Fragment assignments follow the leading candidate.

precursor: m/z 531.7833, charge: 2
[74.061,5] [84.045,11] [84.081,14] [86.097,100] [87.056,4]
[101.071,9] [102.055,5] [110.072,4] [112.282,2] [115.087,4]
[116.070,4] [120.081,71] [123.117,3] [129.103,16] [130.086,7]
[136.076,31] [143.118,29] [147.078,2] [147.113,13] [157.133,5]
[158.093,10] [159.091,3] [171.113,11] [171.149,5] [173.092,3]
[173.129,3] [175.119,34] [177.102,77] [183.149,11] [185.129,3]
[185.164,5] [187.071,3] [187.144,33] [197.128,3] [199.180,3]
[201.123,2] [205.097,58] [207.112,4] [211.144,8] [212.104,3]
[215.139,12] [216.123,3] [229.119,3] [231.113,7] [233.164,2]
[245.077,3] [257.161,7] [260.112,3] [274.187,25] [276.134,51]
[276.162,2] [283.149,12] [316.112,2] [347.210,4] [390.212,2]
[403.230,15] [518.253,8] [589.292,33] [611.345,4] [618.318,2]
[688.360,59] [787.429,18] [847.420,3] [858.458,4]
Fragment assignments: 147.078 y1+ +Q, 518.253 y4+ +EEI, 589.292 y5+ +A, 688.360 y6+ +V, 787.429 y7+ +V, 858.458 y8+ +A, 205.097 b2+ +GF, 276.134 b3+ +A, 177.102 a2+, 143.118 internal-AV-CO, 171.113 internal-AV, 84.045 E-H2O immonium, 86.097 L/I immonium, 101.071 Q immonium, 102.055 E immonium, 120.081 F immonium
Top hit: GFAVVAEEIQ
Match probability: 0.75
Precursor neutral mass: 1061.552 Da

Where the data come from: The sample under study is from Candidatus Electronema. Experimental condition: material: freshwater sediment enrichment lysate. Protease for the digest: trypsin. The instrument used was Q Exactive. Fragment peaks have been charge-reduced to 1+ wherever their charge could be determined.